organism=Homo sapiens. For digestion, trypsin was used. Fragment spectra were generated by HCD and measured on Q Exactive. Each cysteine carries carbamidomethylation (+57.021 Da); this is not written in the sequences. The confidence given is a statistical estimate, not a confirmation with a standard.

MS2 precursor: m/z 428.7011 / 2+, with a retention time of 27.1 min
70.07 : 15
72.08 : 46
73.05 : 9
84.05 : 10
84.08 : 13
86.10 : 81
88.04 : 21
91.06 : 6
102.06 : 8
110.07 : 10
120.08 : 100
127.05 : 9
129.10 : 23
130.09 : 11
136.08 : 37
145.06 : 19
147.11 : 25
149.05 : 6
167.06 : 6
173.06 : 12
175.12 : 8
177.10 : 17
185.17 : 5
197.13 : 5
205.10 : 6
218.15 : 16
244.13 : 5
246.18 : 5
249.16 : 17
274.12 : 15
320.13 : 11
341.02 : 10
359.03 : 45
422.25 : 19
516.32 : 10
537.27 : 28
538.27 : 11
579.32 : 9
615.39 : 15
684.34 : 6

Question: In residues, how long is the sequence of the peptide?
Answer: Residues: 8.

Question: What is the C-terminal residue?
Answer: It is lysine (K).

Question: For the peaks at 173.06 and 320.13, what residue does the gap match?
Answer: They sit 147.07 apart, and that matches phenylalanine (F) (residue mass 147.07).

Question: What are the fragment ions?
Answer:
Imm-K-NH3	84.08
a1	88.04
Imm-F	120.08
y1-H2O	129.10
y1-NH3	130.09
a2	145.06
y1	147.11
b2	173.06
y2	218.15
b3	320.13
y4	422.25
y5	537.27
y6	684.34

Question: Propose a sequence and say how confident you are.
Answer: DGFDGFAK
Posterior probability: 99%